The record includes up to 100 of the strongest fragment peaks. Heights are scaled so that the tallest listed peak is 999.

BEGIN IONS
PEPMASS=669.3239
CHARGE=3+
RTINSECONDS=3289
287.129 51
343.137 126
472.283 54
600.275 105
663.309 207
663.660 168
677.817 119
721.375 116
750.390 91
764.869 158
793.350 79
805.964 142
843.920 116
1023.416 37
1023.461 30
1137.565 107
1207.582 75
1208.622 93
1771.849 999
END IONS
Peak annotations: 1023.461 -> y(8), 1207.582 -> y(10) +AI, 764.869 -> y(13)++ +YSA, 1771.849 -> y(16) +SGV, 663.309 -> precursor-H2O+++
ID: SFSGVYSAAIKNDENFEK, about even

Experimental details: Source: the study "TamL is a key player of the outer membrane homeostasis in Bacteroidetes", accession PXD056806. The sample derives from Flavobacterium johnsoniae. Experimental condition: medium: CYE medium. Proteolytic enzyme: trypsin. The data come from timsTOF Pro.